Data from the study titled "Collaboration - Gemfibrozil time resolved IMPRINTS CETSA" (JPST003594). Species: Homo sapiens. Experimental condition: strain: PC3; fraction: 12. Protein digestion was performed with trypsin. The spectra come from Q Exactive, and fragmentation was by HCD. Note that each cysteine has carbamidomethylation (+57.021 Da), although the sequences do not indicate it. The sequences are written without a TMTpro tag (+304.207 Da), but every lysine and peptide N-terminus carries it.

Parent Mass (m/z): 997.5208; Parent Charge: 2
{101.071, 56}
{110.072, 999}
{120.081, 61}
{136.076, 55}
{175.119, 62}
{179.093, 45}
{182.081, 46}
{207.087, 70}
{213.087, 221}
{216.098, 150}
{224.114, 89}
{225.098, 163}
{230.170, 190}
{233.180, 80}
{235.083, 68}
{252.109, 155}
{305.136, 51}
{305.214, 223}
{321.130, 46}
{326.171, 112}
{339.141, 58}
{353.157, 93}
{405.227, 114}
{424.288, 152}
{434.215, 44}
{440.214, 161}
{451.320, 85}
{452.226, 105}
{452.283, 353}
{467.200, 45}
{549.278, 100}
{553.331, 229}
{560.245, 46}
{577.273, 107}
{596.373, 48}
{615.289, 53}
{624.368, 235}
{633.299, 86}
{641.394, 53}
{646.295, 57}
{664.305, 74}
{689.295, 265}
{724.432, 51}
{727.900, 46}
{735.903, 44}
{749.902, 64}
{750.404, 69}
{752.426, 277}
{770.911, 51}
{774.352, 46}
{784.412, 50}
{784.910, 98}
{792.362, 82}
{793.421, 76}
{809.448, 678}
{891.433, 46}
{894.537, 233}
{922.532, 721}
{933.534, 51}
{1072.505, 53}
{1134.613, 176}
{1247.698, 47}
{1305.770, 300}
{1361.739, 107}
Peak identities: y1 +Y (182.08), y5 (633.30), y9 (1072.51), b1 +F (452.28), b2 +T (553.33), b3 +A (624.37), b4 +Q (752.43), b5 +G (809.45), b6 +L (922.53), b8 +PD (1134.61), b9 +L (1247.70), b10 +N (1361.74), b11^2 +H (749.90), b12^2 +S (793.42), y5-H2O (615.29), b12-H2O^2 (784.41), b12-NH3^2 (784.91), a1 (424.29), a3 (596.37), a4 (724.43), a6 (894.54), internal-HS-H2O (207.09), internal-PD (213.09), internal-SQ (216.10), internal-NH-CO (224.11), internal-HS (225.10), internal-NH (252.11), internal-NHS-H2O (321.13), internal-LPD (326.17), internal-NHS (339.14), internal-HSQ (353.16), internal-PDLN (440.21), internal-LNHS (452.23), internal-NHSQ (467.20), internal-PDLNH (577.27), internal-PDLNHS (664.31), immonium Q (101.07), immonium H (110.07), immonium F (120.08), immonium Y (136.08), cleaved tag (305.21), b11^2 13C (750.40)
Interpretation: FTAQGLPDLNHSQVY
Conf.: 99%
Elemental formula: C84[13C]7H137N21[15N]2O27
Calculated monoisotopic mass: 1993.0230 Da
Error: +2.0 ppm
Share of listed intensity explained: 78%
From protein: Regulator of nonsense transcripts 1 (UPF1, Q92900)
Protein positions: 474-488
Order taken from the database: P7-D8, Q13-V14